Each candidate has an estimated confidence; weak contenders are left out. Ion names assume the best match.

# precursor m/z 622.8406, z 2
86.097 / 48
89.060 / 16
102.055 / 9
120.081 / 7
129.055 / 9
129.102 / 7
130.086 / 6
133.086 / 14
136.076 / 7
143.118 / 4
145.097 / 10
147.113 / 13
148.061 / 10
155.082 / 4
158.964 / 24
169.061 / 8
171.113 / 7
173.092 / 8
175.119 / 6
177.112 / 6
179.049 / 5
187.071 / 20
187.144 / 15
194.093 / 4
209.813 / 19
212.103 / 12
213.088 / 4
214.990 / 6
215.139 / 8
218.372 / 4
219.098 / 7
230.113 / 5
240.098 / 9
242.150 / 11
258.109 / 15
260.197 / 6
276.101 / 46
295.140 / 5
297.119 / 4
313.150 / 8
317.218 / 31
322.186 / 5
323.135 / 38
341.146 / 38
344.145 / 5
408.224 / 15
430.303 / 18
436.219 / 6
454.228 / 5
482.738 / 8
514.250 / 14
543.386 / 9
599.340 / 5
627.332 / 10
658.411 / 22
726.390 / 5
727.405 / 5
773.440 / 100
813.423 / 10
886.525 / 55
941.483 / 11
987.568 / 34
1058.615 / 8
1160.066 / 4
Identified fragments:
y1: 147.113
y2: 260.197
y3: 317.218
y4: 430.303
y5: 543.386
y6: 658.411
y7: 773.440
y8: 886.525
y9: 987.568
y10: 1058.615
b2: 187.071
b3: 258.109
y1-H2O: 129.102
y1-NH3: 130.086
b2-H2O: 169.061
b3-H2O: 240.098
b4-H2O: 341.146
b5-H2O: 454.228
a1: 102.055
a3: 230.113
LG-CO internal: 143.118
AT-CO internal: 145.097
AT-H2O internal: 155.082
LG internal: 171.113
AT internal: 173.092
TL-CO internal: 187.144
TL internal: 215.139
LDD internal: 344.145
imm L/I: 86.097
Match: EGATLDDILGLK
Conf.: 99%
Precursor mass error: +0.5 ppm | Matched intensity: 59% | Bonds covered: 10 of 11 | From protein: Small ribosomal subunit protein uS4 (rps4p, A0A060HHK3) | Organism: Nitrososphaera viennensis

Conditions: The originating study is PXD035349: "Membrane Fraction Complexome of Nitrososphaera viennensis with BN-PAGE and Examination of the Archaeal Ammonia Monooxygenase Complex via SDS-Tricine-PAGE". The material is from Nitrososphaera viennensis EN76. Enzyme: trypsin. For these measurements the instrument was Q Exactive HF. Fragment m/z values are singly charged equivalents where a charge could be assigned, and as recorded otherwise.